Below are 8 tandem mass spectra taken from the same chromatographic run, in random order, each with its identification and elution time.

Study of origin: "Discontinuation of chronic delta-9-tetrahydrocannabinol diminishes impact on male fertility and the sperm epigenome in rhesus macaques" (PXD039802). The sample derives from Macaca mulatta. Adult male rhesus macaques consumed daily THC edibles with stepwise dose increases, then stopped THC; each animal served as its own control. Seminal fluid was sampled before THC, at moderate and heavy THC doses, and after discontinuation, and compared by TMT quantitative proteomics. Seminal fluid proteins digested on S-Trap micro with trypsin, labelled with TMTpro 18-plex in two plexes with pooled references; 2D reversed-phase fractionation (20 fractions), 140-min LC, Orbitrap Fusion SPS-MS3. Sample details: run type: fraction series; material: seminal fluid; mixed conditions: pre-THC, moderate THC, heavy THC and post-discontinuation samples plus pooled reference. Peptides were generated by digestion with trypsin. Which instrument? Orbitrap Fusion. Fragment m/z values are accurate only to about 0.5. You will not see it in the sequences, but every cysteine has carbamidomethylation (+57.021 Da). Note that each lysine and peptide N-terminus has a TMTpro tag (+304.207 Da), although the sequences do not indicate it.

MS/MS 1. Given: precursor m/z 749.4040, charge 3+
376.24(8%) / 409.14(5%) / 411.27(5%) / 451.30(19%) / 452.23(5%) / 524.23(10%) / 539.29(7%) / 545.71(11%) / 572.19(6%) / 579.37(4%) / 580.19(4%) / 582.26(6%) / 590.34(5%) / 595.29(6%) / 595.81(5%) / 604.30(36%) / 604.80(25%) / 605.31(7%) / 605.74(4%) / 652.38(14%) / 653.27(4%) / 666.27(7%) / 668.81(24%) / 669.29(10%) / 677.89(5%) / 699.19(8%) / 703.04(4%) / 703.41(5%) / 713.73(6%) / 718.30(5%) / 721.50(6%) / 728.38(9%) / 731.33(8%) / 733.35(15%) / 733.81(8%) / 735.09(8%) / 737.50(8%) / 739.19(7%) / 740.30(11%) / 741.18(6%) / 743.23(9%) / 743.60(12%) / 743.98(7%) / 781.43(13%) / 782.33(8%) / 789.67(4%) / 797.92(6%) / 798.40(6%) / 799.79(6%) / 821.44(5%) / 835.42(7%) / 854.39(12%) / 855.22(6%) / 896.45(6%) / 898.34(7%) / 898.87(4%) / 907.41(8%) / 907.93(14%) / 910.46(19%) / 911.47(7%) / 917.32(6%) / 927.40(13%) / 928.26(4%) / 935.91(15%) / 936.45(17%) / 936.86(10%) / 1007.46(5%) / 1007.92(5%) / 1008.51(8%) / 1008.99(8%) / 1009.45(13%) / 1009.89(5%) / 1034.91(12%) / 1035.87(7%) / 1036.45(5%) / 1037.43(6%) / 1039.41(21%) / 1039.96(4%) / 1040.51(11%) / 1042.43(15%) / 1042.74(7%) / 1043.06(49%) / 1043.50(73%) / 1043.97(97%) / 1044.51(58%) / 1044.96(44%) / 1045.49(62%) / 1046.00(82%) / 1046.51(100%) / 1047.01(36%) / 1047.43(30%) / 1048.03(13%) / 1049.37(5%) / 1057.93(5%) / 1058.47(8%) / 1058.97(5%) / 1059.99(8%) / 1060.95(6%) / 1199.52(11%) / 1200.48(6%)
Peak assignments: y1 +K at 451.30; y4 +TLR at 821.44; y6(2+) +PE at 524.23; y7(2+) +C at 604.30; y8(2+) +E at 668.81; y9(2+) +E at 733.35; y10(2+) +E at 797.92; y11(2+) +L at 854.39; y12(2+) +Y at 936.45; b1 +A at 376.24; b2 +Y at 539.29; b3 +L at 652.38; b4 +E at 781.43; b5 +E at 910.46; b6 +E at 1039.41; b7 +C at 1199.52; y2-17 at 590.34; y3-17 at 703.41; p-18(3+) at 743.60; y1 13C at 452.23; b3 13C at 653.27; b4 13C at 782.33; b5 13C at 911.47; b7 13C at 1200.48
Proposed sequence: AYLEEECPETLRK
Confidence in the match: 0.99
Retention time: 65.0 min

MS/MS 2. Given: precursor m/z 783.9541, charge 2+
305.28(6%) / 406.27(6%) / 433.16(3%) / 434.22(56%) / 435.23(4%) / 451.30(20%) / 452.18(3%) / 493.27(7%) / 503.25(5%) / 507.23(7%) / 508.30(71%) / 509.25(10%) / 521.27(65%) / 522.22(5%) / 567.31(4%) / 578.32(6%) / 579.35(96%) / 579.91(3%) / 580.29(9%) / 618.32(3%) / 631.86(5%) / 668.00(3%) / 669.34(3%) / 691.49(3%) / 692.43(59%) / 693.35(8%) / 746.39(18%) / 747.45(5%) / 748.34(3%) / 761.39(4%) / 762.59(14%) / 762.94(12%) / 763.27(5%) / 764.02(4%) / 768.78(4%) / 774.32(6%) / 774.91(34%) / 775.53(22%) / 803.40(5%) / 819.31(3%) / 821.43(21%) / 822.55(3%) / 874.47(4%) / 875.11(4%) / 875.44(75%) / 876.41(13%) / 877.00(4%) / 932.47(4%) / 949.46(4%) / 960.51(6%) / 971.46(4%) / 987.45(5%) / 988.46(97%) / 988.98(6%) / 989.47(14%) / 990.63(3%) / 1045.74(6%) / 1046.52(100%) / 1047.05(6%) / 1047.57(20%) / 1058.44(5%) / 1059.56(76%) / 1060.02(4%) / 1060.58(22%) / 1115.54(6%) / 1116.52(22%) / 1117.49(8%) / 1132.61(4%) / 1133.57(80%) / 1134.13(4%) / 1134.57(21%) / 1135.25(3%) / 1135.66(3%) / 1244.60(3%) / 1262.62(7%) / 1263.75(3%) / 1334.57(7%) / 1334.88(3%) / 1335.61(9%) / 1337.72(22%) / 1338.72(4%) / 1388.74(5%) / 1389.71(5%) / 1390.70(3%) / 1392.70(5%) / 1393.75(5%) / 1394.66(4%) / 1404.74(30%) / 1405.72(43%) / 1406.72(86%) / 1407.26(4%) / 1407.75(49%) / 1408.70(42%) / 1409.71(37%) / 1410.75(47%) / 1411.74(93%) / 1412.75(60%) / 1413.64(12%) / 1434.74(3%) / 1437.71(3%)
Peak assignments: y1 +K at 451.30; y2 +G at 508.30; y3 +A at 579.35; y4 +I at 692.43; y5 +E at 821.43; y6 +Q at 949.46; y7 +P at 1046.52; y8 +S at 1133.57; y8(2+) at 567.31; b1 +E at 434.22; b2 +S at 521.27; b3 +P at 618.32; b4 +Q at 746.39; b5 +E at 875.44; b6 +I at 988.46; b7 +A at 1059.56; b8 +G at 1116.52; y5-18 at 803.40; y6-17 at 932.47; y8-18 at 1115.54; b2-18 at 503.25; b6-17 at 971.46; a1 at 406.27; a2 at 493.27; a6 at 960.51; p-18(2+) at 774.91; b1 13C at 435.23; y1 13C at 452.18; y2 13C at 509.25; b2 13C at 522.22; y4 13C at 693.35; b4 13C at 747.45; y5 13C at 822.55; b5 13C at 876.41; b8 13C at 1117.49
Proposed sequence: ESPQEIAGK
Confidence in the match: 0.99
Retention time: 51.6 min

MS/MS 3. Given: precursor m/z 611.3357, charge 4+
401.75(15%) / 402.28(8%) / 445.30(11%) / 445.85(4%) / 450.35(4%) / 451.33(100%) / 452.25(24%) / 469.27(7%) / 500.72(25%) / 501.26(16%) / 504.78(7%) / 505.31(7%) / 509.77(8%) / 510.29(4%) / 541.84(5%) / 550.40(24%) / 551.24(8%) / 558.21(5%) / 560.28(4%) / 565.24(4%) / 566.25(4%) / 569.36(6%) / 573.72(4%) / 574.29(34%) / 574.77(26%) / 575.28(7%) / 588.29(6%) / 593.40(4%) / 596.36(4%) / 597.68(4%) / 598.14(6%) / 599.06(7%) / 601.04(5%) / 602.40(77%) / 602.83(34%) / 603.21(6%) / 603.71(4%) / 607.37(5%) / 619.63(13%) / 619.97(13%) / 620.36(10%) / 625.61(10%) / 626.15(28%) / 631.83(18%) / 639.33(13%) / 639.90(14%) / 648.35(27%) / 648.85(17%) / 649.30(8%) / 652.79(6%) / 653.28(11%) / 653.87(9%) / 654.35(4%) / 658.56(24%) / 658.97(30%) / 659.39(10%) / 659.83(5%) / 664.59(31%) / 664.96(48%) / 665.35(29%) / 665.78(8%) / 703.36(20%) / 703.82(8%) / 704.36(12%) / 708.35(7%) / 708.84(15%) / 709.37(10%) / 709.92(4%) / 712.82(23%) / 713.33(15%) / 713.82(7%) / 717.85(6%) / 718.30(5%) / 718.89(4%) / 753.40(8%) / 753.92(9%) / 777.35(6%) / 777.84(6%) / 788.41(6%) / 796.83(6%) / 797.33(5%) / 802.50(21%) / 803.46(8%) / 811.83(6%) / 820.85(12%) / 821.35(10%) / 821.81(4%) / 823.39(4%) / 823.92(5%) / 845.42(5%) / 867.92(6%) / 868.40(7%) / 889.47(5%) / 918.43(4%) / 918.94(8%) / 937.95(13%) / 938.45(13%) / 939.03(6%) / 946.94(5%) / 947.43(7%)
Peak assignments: y1 +K at 451.33; y2 +V at 550.40; y3 +G at 607.37; y10(2+) at 619.97; y11(2+) +G at 648.35; y12(2+) +E at 712.82; y14(2+) +SE at 820.85; b4 at 703.36; b5 +V at 802.50; b6 +S at 889.47; b8(2+) +EE at 574.29; b9(2+) +G at 602.83; b10(2+) +T at 653.28; b12(2+) +EA at 753.40; y1 13C at 452.25; y2 13C at 551.24; b5 13C at 803.46
Proposed sequence: AVLDVSEEGTEASAATGVK
Confidence in the match: 0.99
Retention time: 79.3 min

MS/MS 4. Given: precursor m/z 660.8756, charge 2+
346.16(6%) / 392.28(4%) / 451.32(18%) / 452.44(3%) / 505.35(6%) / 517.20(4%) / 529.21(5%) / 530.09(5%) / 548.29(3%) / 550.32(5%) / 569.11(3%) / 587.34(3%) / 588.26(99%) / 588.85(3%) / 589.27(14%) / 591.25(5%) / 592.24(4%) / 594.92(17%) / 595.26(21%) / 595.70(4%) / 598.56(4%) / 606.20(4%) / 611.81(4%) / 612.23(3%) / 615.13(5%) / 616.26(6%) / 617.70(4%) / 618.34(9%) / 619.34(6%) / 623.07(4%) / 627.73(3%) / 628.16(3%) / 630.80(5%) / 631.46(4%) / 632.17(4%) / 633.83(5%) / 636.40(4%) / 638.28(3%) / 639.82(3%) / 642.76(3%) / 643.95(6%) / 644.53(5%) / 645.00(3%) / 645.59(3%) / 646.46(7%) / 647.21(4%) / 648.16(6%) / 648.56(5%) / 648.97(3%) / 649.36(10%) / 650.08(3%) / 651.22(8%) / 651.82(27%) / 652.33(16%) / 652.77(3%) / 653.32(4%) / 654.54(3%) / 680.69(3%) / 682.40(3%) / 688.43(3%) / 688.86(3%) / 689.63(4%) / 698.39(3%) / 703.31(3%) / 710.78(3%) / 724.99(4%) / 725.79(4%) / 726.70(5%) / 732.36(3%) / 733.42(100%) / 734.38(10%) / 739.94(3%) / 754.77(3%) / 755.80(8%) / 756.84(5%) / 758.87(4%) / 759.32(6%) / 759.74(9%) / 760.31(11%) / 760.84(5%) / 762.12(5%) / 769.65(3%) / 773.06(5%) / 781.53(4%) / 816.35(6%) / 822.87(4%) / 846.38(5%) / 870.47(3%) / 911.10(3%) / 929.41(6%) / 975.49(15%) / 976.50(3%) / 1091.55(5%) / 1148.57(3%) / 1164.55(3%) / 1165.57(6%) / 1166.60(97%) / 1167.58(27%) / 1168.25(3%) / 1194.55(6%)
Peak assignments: y3 +NGR at 346.16; y5 +LE at 588.26; y6 +D at 703.31; y7 +L at 816.35; y8 +L at 929.41; b1 +S at 392.28; b2 +L at 505.35; b3 +L at 618.34; b4 +D at 733.42; b5 +L at 846.38; b6 +E at 975.49; p-18(2+) at 651.82; b4 13C at 734.38; b6 13C at 976.50
Proposed sequence: SLLDLENGR
Confidence in the match: 0.99
Retention time: 71.6 min

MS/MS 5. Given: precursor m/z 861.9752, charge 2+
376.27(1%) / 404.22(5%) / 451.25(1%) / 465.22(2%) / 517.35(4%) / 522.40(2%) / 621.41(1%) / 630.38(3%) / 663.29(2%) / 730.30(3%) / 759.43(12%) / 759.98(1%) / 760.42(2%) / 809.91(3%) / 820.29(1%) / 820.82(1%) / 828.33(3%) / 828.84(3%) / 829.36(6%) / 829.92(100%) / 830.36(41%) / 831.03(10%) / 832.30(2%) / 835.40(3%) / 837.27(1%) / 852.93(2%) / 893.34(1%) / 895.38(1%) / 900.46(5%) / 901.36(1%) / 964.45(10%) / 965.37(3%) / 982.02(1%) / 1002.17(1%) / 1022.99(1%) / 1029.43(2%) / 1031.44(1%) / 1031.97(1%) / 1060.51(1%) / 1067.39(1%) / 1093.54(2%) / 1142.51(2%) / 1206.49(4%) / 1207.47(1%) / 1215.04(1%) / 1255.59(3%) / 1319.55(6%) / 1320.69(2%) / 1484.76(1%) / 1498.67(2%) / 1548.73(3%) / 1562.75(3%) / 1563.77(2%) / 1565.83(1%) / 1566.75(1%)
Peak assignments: y5 at 663.29; y8 +PGM[Oxidation] at 964.45; y9 +E at 1093.54; y10 +I at 1206.49; y11 +I at 1319.55; b1 +V at 404.22; b2 +I at 517.35; b3 +I at 630.38; b4 +E at 759.43; b7 +PGM[Oxidation] at 1060.51; b11 at 1548.73; y8 13C at 965.37; y10 13C at 1207.47; y11 13C at 1320.69
Proposed sequence: VIIEPGM[Oxidation]PLYDR
Confidence in the match: 0.98
Retention time: 79.0 min

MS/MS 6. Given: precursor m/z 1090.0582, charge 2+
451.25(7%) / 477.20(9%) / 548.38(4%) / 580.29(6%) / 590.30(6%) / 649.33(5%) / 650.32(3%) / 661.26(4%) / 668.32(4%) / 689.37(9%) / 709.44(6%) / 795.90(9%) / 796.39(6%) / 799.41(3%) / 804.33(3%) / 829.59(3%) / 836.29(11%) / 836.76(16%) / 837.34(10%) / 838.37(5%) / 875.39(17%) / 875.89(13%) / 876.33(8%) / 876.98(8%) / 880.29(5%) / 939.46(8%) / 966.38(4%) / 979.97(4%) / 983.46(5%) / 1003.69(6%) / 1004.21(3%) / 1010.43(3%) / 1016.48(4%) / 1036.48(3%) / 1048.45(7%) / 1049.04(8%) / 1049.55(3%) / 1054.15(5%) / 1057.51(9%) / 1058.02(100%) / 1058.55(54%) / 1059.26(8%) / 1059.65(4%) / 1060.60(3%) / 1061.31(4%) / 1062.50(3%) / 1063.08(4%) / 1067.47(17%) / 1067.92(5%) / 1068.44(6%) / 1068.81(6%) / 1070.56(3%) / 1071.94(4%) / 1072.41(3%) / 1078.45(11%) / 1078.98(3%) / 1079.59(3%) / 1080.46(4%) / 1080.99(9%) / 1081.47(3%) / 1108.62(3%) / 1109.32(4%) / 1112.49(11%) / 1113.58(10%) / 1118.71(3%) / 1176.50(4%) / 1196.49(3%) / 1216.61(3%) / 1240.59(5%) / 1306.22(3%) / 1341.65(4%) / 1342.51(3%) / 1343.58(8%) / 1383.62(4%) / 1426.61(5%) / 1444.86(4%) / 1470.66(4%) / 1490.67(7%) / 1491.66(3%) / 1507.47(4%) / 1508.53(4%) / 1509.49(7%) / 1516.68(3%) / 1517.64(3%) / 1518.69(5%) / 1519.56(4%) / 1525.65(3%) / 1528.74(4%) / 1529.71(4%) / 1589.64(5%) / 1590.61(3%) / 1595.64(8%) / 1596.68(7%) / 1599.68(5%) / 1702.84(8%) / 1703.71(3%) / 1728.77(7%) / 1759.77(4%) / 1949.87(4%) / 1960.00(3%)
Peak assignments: y1 +K at 451.25; y2 +E at 580.29; y3 +E at 709.44; y4 +E at 838.37; y5 +T at 939.46; y6 +A at 1010.43; y7 +G at 1067.47; y8 +E at 1196.49; y9 +F at 1343.58; y10 +M[Oxidation] at 1490.67; y11 +V at 1589.64; y12 +I at 1702.84; b2 +GD at 477.20; b3 +I at 590.30; b4 +V at 689.37; b5 +M[Oxidation] at 836.29; b6 +F at 983.46; b7 +E at 1112.49; b9 +GA at 1240.59; b10 +T at 1341.65; b11 +E at 1470.66; b12 +E at 1599.68; b13 +E at 1728.77; p-18(2+) at 1080.99; b10 13C at 1342.51; y10 13C at 1491.66; y11 13C at 1590.61; y12 13C at 1703.71
Proposed sequence: GDIVM[Oxidation]FEGATEEEK
Confidence in the match: 0.99
Retention time: 75.7 min

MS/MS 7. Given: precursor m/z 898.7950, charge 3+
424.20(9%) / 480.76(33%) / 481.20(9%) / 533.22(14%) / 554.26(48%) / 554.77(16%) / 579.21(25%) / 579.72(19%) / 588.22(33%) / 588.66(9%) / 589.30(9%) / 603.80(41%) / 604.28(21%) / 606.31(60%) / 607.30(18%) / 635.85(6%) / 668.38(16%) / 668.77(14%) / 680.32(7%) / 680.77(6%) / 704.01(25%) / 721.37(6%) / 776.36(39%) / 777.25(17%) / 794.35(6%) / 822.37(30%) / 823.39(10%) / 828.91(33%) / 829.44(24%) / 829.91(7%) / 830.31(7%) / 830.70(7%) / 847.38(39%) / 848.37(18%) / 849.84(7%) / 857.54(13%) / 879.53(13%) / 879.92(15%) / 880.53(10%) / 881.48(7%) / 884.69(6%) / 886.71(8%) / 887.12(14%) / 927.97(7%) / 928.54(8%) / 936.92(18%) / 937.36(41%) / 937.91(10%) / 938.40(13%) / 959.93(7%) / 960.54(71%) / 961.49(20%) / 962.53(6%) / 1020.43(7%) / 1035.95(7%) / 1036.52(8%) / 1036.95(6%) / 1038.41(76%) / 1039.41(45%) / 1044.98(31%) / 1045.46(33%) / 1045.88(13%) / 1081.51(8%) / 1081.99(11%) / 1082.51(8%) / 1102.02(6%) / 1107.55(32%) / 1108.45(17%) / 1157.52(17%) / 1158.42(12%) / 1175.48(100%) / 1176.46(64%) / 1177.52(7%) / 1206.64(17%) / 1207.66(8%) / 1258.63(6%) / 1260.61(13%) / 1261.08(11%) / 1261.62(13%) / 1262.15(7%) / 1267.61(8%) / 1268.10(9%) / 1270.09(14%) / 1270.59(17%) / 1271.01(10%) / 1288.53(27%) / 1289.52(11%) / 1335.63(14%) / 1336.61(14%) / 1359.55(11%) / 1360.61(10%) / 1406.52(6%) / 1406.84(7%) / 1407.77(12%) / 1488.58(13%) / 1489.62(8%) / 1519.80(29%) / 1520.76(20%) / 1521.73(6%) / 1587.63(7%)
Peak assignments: y5 at 606.31; y6 +D at 721.37; y7 +T at 822.37; y8 +D at 937.36; y9 +T at 1038.41; y10 +H at 1175.48; y11 +I at 1288.53; y12 +A at 1359.55; y12(2+) at 680.32; y13 +E at 1488.58; y14 +V at 1587.63; y14(2+) at 794.35; y17(2+) +ALF at 959.93; y20(2+) +AGD at 1081.99; b2 +LD at 533.22; b3 +A at 604.28; b5 +GD at 776.36; b6 +A at 847.38; b7(2+) +L at 480.76; b8 +F at 1107.55; b8(2+) at 554.26; b9 +V at 1206.64; b9(2+) at 603.80; b10 +E at 1335.63; b11 +A at 1406.84; b11(2+) at 704.01; b12 +I at 1519.80; b13(2+) +H at 828.91; b14(2+) +T at 879.92; b15(2+) +D at 936.92; b17(2+) +TD at 1045.46; b18(2+) +N at 1102.02; b21(2+) +FGI at 1260.61; y9-18 at 1020.43; y10-18 at 1157.52; y11-18 at 1270.59; y11-18(2+) at 635.85; b15-18(2+) at 927.97; b17-18(2+) at 1035.95; y10(2+) or y5-18 at 588.22; y5 13C at 607.30; b5 13C at 777.25; y7 13C at 823.39; b6 13C at 848.37; y9 13C at 1039.41; b8 13C at 1108.45; y10 13C at 1176.46; b9 13C at 1207.66; y11 13C at 1289.52; b10 13C at 1336.61; y12 13C at 1360.61; y13 13C at 1489.62; b12 13C at 1520.76
Proposed sequence: LDAGDALFVEAIHTDTDNFGIR
Confidence in the match: 0.99
Retention time: 113.5 min

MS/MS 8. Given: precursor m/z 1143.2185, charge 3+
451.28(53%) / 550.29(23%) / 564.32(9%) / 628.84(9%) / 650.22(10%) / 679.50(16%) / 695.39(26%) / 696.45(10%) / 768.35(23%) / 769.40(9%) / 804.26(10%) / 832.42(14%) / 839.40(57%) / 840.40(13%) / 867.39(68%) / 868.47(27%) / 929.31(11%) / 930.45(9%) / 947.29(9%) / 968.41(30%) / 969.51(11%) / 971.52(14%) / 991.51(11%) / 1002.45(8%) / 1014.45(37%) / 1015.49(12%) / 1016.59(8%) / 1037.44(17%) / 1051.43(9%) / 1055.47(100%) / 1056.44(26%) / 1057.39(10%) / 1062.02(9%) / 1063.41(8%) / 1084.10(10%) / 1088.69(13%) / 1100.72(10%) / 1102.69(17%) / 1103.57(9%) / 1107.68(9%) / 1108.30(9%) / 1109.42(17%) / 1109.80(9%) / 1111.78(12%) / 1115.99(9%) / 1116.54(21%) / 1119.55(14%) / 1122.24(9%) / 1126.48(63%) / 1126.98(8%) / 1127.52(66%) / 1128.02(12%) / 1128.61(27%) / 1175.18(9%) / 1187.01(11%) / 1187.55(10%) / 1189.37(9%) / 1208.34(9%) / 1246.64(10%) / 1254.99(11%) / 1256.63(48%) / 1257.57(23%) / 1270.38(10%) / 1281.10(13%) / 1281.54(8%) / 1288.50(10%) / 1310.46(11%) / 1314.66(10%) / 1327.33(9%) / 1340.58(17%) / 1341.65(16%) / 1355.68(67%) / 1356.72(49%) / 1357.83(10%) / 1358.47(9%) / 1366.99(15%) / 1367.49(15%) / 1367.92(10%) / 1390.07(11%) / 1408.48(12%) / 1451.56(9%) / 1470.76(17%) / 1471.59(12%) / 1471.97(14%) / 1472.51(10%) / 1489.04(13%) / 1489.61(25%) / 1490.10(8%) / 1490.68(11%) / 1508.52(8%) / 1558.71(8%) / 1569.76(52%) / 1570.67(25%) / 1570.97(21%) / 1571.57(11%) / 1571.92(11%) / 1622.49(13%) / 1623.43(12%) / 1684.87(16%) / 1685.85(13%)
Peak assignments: y1 +K at 451.28; y2 +V at 550.29; y3 +E at 679.50; y4 +C at 839.40; y5 +E at 968.41; y6 +S at 1055.47; y7 +A at 1126.48; y9 +DV at 1340.58; y19(2+) at 1281.10; b4 at 768.35; b5 +V at 867.39; b6 +F at 1014.45; b7 +L at 1127.52; b8 +E at 1256.63; b9 +V at 1355.68; b10 +D at 1470.76; b11 +V at 1569.76; b12 +D at 1684.87; b18(2+) at 1187.01; b23(2+) at 1489.04; y6-18 or y15(2+) at 1037.44; b4 13C at 769.40; y4 13C at 840.40; b5 13C at 868.47; y5 13C at 969.51; b6 13C at 1015.49; y6 13C at 1056.44; b8 13C at 1257.57; y9 13C at 1341.65; b9 13C at 1356.72; b10 13C at 1471.59; b11 13C at 1570.67; b12 13C at 1685.85
Proposed sequence: YSNVVFLEVDVDDCQDVASECEVK
Confidence in the match: 0.99
Retention time: 118.2 min